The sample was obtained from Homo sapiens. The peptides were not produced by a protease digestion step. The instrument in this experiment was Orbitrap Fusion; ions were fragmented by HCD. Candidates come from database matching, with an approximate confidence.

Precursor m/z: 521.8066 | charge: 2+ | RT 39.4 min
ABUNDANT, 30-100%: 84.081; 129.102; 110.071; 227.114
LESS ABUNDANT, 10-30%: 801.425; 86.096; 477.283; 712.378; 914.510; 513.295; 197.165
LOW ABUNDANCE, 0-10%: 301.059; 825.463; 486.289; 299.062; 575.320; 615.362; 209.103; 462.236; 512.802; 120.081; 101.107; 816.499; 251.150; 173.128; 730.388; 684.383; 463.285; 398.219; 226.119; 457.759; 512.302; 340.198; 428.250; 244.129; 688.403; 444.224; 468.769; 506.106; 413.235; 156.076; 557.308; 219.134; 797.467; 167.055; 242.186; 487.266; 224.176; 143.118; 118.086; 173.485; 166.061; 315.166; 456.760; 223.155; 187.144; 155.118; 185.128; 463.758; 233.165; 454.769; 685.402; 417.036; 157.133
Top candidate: KLADKFIHA (99%)
Mods: none
Elemental formula: C49H79N13O12
Explained intensity: 63%
Bond coverage: 8 of 8
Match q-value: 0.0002
Source protein: Serine/threonine-protein phosphatase CPPED1 (CPPED1, Q9BRF8)
Precursor neutral mass: 1041.599 Da
Annotated peaks: immonium K-NH3 84.081 | immonium L/I 86.096 | a1 101.107 | immonium H 110.071 | immonium F 120.081 | int(LA-CO) 157.133 | int(LA) 185.128 | y2-H2O 209.103 | int(IH-CO) 223.155 | b2-H2O 224.176 | y2 227.114 | b2 242.186 | int(DK) 244.129 | int(IH) 251.150 | int(ADK) 315.166 | y3 340.198 | int(FIH) 398.219 | b4 428.250 | y8²⁺ 457.759 | int(ADKF) 462.236 | b8-NH3²⁺ 468.769 | b8²⁺ 477.283 | y4 487.266 | prec-H2O²⁺ 512.802 | prec-NH3²⁺ 513.295 | y5 615.362 | b6-H2O 685.402 | y6-H2O 712.378 | y6 730.388 | y7 801.425 | b7 816.499 | y8 914.510